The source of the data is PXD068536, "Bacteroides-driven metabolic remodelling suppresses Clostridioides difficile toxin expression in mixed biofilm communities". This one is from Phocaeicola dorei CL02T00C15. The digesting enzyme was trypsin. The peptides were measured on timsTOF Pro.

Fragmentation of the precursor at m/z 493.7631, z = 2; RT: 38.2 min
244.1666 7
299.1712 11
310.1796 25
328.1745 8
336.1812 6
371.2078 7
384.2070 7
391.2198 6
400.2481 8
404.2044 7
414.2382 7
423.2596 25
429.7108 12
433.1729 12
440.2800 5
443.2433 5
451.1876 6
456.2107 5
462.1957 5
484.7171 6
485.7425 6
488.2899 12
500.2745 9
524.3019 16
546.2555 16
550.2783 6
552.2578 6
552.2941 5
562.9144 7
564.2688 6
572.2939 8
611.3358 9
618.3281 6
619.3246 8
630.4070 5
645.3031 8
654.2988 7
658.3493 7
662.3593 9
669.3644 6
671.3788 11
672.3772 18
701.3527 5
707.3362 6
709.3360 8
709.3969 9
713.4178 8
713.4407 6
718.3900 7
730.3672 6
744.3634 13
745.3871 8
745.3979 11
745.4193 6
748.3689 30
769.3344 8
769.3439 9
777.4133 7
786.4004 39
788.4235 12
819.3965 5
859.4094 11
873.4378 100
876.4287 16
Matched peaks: {"310.1796": "y2+ +YK", "423.2596": "y3+ +I", "524.3019": "y4+ +T", "671.3788": "y5+ +F", "786.4004": "y6+ +D", "873.4378": "y7+ +S", "564.2688": "b5+", "546.2555": "b5-H2O+"}
Proposed peptides: {"ISDFTIYK": "99%"}
Modified residues: none | Monoisotopic mass: 985.5120 Da | Matched intensity: 34% | Bonds covered: 6 of 7 | Measured neutral mass: 985.512 Da